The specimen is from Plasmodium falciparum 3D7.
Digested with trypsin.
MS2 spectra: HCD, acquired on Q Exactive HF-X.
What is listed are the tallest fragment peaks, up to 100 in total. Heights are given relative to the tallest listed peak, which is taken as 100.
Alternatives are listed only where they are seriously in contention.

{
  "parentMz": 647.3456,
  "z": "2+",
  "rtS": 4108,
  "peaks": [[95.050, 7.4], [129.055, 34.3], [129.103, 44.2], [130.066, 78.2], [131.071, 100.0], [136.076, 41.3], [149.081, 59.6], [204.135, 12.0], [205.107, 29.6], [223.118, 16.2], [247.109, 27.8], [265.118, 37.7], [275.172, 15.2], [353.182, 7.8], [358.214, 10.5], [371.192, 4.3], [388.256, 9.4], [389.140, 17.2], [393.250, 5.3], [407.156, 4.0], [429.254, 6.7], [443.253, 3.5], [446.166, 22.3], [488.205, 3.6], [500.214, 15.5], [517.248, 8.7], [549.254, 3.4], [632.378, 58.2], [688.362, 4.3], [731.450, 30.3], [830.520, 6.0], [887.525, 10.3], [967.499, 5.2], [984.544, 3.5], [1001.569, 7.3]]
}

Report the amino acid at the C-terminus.
K = lysine.

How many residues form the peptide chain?
Length: 12 residues.

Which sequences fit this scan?
EYNGVVPFLAGK (0.99)

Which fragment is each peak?
ion	m/z
y2	204.135
y3	275.172
y4	388.256
y6	632.378
y7	731.450
y8	830.520
b3	407.156
y1-H2O	129.103
y10-NH3	984.544
b4-H2O	446.166
a2	265.118
int(PFL)	358.214
int(PFLA)	429.254
Imm-Y	136.076